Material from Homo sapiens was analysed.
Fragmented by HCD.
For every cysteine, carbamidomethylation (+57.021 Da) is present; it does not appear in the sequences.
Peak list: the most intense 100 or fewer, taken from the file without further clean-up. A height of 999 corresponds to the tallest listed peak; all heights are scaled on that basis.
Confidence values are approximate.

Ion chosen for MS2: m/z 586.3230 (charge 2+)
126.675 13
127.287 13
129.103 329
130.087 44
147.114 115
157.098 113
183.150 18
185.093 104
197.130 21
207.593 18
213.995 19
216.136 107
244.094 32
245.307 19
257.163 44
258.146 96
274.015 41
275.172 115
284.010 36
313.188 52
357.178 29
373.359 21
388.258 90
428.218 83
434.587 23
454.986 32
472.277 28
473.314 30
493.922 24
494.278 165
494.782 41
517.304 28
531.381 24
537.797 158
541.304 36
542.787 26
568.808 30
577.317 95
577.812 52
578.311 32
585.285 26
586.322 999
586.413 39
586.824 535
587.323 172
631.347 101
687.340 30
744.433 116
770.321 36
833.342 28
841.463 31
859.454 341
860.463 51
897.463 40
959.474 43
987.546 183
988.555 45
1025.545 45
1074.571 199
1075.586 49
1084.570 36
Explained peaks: y1 (147.114) | y2 (275.172) | y3 (388.258) | y4 (517.304) | y5 (631.347) | y6 (744.433) | y7 (859.454) | y8 (987.546) | y8^2+ (494.278) | y9 (1074.571) | y9^2+ (537.797) | b2 (185.093) | b3 (313.188) | b4 (428.218) | b5 (541.304) | b8 (897.463) | b9 (1025.545) | y1-H2O (129.103) | y1-NH3 (130.087) | y2-H2O (257.163) | y2-NH3 (258.146) | y7-H2O (841.463) | a2 (157.098) | parent-H2O^2+ (577.317) | parent^2+ (586.322) | int. SK (216.136) | int. NQ[Deamidated] (244.094) | int. INQ[Deamidated] (357.178) | y8^2+ 13C (494.782) | parent^2+ 13C (586.824) | parent^2+ 13C2 (587.323) | y7 13C (860.463) | y8 13C (988.555)
Leading candidate: PSKDINQ[Deamidated]LQK [0.90]; alternatively PSKDIN[Deamidated]QLQK [0.05]
Same sequence; the site is what is uncertain.
Elemental formula: C50H86N14O18; Calculated mass: 1170.6245 Da; Matched intensity: 85%; Bonds covered: 9 of 9; Species: Homo sapiens; Neutral mass: 1170.631 Da; Residues whose order the peaks leave open: none